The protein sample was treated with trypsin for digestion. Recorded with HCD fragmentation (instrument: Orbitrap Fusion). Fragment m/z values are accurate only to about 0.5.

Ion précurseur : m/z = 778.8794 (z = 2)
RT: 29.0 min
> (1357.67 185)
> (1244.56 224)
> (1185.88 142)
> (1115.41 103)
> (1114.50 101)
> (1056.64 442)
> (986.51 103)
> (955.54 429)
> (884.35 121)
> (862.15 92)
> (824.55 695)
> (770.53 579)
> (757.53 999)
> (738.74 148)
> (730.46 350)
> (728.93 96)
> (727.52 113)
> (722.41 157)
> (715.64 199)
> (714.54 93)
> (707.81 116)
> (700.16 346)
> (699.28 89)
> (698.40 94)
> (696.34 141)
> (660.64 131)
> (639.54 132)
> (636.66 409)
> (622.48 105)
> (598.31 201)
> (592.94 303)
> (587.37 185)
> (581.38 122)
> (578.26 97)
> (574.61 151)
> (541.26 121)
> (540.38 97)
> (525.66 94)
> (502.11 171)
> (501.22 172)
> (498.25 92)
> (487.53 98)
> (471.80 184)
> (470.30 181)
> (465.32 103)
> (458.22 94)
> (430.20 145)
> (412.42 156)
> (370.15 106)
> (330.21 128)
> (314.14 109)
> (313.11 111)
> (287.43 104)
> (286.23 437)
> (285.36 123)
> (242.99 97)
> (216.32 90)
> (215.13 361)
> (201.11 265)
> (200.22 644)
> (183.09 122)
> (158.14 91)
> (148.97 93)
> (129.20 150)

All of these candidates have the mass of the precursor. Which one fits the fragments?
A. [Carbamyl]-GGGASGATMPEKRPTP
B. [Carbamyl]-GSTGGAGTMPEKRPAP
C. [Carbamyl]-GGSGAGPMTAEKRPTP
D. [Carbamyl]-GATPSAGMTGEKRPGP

The answer is A, [Carbamyl]-GGGASGATMPEKRPTP. Tally of matched b and y ions: 17 for A, 2 for B, 10 for C and 2 for D.

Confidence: fairly high
Fragment annotation: {"824.55": "y7", "1056.64": "y9", "286.23": "b4", "955.54": "y8", "636.66": "y12^2+", "215.13": "b3", "700.16": "y14^2+", "592.94": "y11^2+", "598.31": "y5", "470.30": "y4", "501.22": "b7", "430.20": "b6", "581.38": "y5-NH3", "727.52": "y6", "622.48": "b13^2+", "728.93": "y15^2+", "158.14": "b2"}